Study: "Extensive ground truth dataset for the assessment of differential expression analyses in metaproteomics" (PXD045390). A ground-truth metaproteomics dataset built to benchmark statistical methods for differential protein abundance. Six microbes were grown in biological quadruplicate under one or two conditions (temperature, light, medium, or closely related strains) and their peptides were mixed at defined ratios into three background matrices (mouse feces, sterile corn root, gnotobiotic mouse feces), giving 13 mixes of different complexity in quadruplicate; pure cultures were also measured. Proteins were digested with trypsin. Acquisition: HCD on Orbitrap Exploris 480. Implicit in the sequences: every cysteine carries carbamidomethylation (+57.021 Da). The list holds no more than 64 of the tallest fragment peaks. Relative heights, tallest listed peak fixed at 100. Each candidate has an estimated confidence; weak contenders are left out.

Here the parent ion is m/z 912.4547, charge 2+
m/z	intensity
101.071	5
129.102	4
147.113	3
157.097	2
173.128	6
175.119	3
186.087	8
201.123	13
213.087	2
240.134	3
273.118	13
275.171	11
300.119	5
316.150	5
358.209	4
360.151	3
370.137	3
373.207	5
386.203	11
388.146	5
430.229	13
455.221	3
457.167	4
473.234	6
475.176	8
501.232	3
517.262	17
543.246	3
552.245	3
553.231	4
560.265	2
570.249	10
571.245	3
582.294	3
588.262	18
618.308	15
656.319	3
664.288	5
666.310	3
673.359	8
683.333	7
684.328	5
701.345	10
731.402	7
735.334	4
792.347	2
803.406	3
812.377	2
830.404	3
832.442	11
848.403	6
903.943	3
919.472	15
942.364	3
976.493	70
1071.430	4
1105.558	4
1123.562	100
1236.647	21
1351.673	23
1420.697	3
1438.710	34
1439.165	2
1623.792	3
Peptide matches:
1) LSGQSDIFGSTLTSGPEK [secure, 99%]
Monoisotopic mass: 1822.8949 Da
Mass error: -0.0 ppm
Backbone bonds with an ion: 13 of 17
Neutral mass: 1822.895 Da
Interpreted peaks: 101.071 = immonium Q, 129.102 = y1-H2O, 147.113 = y1, 173.128 = a2, 186.087 = int GQ, 201.123 = b2, 240.134 = b3-H2O, 273.118 = int SGQ, 316.150 = int SDI, 358.209 = a4, 360.151 = int SGQS, 373.207 = y3, 386.203 = b4, 388.146 = int GQSD, 430.229 = y4, 455.221 = b5-H2O, 473.234 = b5, 517.262 = y5, 560.265 = a6, 570.249 = b6-H2O, 588.262 = b6, 618.308 = y6, 683.333 = b7-H2O, 701.345 = b7, 830.404 = b8-H2O, 832.442 = y8, 903.943 = precursor-NH3++, 919.472 = y9, 976.493 = y10, 1105.558 = y11-H2O, 1123.562 = y11, 1236.647 = y12, 1351.673 = y13, 1420.697 = y14-H2O, 1438.710 = y14, 1623.792 = y16